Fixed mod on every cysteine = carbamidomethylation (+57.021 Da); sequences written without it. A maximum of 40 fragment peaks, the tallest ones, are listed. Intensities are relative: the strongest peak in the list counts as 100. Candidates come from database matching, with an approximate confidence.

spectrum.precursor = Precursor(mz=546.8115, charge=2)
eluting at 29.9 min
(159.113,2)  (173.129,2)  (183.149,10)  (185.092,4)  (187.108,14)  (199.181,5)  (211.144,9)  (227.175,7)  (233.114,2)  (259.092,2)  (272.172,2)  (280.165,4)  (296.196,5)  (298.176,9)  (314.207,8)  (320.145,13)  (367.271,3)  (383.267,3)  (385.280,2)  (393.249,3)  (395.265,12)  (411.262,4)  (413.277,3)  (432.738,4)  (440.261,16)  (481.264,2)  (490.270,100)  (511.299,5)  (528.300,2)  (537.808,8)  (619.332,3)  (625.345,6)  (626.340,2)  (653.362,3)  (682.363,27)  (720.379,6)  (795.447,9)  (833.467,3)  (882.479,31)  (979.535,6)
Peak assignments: 183.149 a2 | 185.092 int. PS | 211.144 b2 | 272.172 y2 | 280.165 b3-H2O | 298.176 b3 | 383.267 a4 | 393.249 b4-H2O | 411.262 b4 | 432.738 y9-H2O 2+ | 440.261 y4 | 481.264 y10-H2O 2+ | 490.270 y10 2+ | 511.299 y5 | 537.808 precursor-H2O 2+ | 625.345 y6 | 653.362 b7 | 682.363 y7 | 795.447 y8 | 882.479 y9 | 979.535 y10
Rank 1: LPSLGNAPAPR, probability 0.99
Modifications: none
Elemental formula: C48H81N15O14
Calculated monoisotopic mass: 1091.6087 Da
Intensity explained: 74%
Measured neutral mass: 1091.608 Da
Stretches of unproven order: P8-A9, P10-R11

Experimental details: Sample details: run type: standard. Fragmentation method: HCD. The sample consists of synthetic peptides.